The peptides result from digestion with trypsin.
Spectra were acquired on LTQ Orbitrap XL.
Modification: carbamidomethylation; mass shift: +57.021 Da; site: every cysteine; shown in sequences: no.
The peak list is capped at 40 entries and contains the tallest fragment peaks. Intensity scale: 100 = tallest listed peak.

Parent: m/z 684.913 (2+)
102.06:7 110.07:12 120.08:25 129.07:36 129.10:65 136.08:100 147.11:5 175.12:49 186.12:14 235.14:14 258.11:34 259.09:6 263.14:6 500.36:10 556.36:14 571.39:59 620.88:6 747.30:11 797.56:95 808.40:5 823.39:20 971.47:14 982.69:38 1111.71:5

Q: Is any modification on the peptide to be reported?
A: No, nothing to report.

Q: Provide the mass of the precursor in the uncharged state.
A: A neutral mass of 1367.811 Da follows from (m/z − 1.00728) × 2.

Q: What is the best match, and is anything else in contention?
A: GAEEGKLIALIVR
ID confidence: firm

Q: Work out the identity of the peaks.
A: immonium E 102.06 | b2 129.07 | y1 175.12 | int GK 186.12 | b3 258.11 | int EE 259.09 | y4 500.36 | y10^2+ 556.36 | y5 571.39 | y11^2+ 620.88 | y7 797.56 | y9 982.69 | y10 1111.71

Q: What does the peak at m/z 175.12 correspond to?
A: m/z 175.12 represents y1, namely the last residue (R), charge 1+.